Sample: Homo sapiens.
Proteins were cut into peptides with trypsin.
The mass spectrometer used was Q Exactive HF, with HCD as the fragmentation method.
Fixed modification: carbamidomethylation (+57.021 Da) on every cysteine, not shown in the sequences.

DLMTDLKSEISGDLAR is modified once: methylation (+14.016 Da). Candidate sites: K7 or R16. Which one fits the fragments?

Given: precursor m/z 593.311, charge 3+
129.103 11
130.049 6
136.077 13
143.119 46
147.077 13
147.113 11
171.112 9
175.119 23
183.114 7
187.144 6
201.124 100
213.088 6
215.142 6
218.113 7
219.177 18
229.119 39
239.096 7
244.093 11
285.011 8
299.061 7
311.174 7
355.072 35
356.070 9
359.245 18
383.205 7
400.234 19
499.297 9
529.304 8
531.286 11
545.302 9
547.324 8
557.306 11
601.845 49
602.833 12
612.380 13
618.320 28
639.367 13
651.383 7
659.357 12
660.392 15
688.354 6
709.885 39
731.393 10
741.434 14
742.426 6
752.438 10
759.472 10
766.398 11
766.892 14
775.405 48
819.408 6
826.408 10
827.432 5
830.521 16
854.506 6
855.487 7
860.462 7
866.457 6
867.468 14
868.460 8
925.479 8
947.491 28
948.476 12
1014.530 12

A modification at K7 accounts for y1 at 175.119, y6 at 618.320 and y9 at 947.491, whereas one at R16 does not. The site is K7, and the peptide is written DLMTDLK[Methyl]SEISGDLAR.

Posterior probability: 0.90
Matched peaks: 201.124 = a2, 601.845 = y11^2+, 775.405 = y14^2+, 709.885 = y13^2+, 229.119 = b2, 618.320 = y6, 947.491 = y9, 175.119 = y1, 359.245 = y3, 766.892 = b14^2+, 659.357 = y12^2+, 766.398 = y14-18^2+, 531.286 = y5, 731.393 = y7, 545.302 = y10^2+, 860.462 = y8